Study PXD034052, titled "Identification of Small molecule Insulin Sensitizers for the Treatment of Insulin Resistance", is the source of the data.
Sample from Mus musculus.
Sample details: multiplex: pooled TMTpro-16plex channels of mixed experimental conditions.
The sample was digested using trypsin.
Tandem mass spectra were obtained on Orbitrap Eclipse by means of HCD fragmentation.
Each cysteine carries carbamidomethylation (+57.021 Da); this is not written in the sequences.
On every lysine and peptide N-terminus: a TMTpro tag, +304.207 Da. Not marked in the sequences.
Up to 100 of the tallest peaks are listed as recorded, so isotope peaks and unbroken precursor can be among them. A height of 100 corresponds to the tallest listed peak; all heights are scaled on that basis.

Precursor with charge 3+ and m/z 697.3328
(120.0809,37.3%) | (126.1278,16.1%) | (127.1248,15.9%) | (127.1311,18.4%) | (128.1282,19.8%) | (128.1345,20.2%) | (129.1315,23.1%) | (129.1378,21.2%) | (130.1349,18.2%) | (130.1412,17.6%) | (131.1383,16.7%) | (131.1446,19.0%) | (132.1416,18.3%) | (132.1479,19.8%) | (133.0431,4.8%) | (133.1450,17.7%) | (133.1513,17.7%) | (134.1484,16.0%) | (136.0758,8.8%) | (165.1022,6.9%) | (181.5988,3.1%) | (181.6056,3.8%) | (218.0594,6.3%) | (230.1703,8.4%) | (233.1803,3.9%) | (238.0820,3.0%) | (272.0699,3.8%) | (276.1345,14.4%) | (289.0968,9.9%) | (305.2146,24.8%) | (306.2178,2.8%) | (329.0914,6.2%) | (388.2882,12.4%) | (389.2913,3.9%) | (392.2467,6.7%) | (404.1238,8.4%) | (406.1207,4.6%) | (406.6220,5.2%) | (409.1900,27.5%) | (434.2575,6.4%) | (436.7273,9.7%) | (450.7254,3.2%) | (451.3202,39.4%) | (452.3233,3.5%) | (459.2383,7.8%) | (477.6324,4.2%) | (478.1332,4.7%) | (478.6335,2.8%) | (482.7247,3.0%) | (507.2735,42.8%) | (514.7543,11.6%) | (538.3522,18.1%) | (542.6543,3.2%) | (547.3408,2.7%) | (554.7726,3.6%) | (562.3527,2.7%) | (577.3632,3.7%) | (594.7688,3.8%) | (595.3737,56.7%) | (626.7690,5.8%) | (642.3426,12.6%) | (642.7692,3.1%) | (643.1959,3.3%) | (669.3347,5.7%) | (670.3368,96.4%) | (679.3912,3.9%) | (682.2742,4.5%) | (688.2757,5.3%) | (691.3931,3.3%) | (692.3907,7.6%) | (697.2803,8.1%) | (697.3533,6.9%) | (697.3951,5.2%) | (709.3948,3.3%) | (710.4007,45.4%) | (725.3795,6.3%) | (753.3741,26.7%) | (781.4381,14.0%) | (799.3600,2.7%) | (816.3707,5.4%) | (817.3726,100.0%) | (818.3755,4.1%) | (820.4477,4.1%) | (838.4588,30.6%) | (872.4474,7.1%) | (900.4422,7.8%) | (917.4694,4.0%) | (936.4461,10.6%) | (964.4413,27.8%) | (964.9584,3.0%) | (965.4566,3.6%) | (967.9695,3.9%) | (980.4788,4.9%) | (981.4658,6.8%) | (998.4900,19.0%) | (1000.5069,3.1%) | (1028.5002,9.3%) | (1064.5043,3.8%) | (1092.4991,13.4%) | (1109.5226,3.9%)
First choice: SDYM[+15.9949]FQCGADGSK - very strong, 99%
Molecular formula: C76[13C]14H138N18[15N]4O30S2; Share of listed intensity explained: 80%; Measured neutral mass: 2088.977 Da
Fragment ions: b4 (817.3726), b3 (670.3368), y3 (595.3737), y4 (710.4007), b2 (507.2735), y1 (451.3202), immonium F (120.0809), y6 (838.4588), b5 (964.4413), b4-CH4SO (753.3741), whole tag (305.2146), reporter ion (129.1315), reporter ion (129.1378), reporter ion (128.1345), reporter ion (128.1282), reporter ion (132.1479), y7 (998.4900), reporter ion (131.1446), reporter ion (127.1311), reporter ion (132.1416), reporter ion (130.1349), y2 (538.3522), reporter ion (133.1450), reporter ion (133.1513), reporter ion (130.1412), reporter ion (131.1383), reporter ion (126.1278), reporter ion (134.1484), reporter ion (127.1248), int. FQ (276.1345), y5 (781.4381), b6 (1092.4991), a3 (642.3426), a5 (936.4461), int. QC (289.0968), b6-CH4SO (1028.5002), immonium Y (136.0758), int. CGAD (404.1238), b5-CH4SO (900.4422), y4-H2O (692.3907), y7-NH3 (981.4658), b1 (392.2467), int. CG (218.0594), y7-H2O (980.4788), immonium C(cam) (133.0431), y6-H2O (820.4477), b4 13C (818.3755), y8-NH3 (1109.5226), a6 (1064.5043), y3-H2O (577.3632), y8-H2O 2+ (554.7726), y1 13C (452.3233), whole tag 13C (306.2178), b4-H2O (799.3600)